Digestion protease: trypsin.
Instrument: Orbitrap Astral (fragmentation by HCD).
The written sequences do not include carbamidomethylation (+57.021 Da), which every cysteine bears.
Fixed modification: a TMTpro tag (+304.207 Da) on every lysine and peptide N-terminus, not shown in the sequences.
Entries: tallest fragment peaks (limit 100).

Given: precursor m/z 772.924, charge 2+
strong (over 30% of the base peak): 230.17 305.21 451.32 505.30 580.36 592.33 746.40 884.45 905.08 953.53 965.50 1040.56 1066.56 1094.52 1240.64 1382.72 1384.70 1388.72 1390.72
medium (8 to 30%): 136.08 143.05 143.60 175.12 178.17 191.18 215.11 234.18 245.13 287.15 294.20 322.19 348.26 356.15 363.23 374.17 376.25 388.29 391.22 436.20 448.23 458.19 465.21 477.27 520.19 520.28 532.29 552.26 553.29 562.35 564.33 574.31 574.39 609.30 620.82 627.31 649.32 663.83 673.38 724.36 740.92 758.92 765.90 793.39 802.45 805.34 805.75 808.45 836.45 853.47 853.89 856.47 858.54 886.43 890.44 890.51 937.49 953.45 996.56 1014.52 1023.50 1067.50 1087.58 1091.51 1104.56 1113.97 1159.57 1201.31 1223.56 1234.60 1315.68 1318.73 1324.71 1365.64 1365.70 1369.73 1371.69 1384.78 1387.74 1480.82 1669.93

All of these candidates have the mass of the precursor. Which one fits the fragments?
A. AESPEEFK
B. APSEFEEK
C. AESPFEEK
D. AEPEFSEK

Candidate C.

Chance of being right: 0.99
Assigned peaks: 305.21 [cleaved tag], 348.26 [a1], 374.17 [internal PFE], 376.25 [b1], 451.32 [y1], 477.27 [y5 2+], 505.30 [b2], 562.35 [y2-H2O], 564.33 [a3], 574.31 [b3-H2O], 580.36 [y2], 592.33 [b3], 836.45 [b5], 856.47 [y4], 937.49 [a6], 953.53 [y5], 965.50 [b6], 1040.56 [y6], 1094.52 [b7]